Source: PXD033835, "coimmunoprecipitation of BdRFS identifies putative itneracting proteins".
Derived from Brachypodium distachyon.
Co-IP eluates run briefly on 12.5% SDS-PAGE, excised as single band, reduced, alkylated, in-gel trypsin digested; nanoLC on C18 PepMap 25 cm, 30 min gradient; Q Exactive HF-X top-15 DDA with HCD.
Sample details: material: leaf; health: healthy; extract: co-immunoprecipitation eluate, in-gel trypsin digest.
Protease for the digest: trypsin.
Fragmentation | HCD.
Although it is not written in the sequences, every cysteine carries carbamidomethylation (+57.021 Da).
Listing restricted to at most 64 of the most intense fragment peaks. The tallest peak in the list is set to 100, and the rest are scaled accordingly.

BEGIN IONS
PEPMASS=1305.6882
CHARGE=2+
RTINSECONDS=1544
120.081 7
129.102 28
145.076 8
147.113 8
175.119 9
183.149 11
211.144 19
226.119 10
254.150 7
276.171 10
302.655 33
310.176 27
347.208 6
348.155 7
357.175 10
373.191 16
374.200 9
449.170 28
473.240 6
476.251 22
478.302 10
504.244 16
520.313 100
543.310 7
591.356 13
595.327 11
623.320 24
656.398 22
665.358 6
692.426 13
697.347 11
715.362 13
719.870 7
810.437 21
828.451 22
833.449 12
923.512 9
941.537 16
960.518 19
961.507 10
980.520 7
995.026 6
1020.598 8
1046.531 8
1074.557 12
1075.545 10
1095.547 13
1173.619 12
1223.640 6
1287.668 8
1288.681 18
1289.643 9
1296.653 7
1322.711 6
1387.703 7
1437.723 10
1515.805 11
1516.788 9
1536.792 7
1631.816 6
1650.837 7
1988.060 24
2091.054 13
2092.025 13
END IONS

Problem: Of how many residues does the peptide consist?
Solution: Residues: 23.

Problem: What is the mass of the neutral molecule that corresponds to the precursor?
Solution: Multiplying (m/z − 1.00728) by 2 gives a neutral mass of 2609.362 Da.

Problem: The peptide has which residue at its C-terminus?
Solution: It is lysine (K).

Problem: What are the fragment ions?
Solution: y4 520.313 | y1-18 129.102 | y2 310.176 | b5 623.320 | y18 1988.060 | b4 476.251 | y9 960.518 | internal-PI 211.144 | b9 1095.547 | b19 2091.054 | y5 591.356 | b7 833.449 | y11 1173.619 | y10 1074.557 | internal-PI-28 183.149 | a5 595.327 | y14 1515.805 | b2 276.171 | b12 1437.723 | y1 147.113 | y13 1387.703 | b13 1536.792 | internal-AEF 348.155 | p-18(2+) 1296.653 | immonium F 120.081 | b8 980.520 | b14 1650.837 | b11 1322.711 | b3 347.208 | b10 1223.640 | internal-PIFD 473.240

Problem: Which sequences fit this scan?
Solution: FKAEFPIFDKVDVNGPNTAPIYK, probability 99%

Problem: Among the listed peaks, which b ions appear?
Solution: b2, b3, b4, b5, b7, b8, b9, b10, b11, b12, b13, b14 and b19.

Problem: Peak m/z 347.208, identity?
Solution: The ion b3 gives the peak at m/z 347.208; it corresponds to the first 3 residues (FKA), charge 1+.

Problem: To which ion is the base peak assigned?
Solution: mz=520.313; ion=y4; description=the last 4 residues (PIYK), charge 1+

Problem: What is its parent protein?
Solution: Glutathione peroxidase (LOC100823240, I1H099), residues 152 to 174.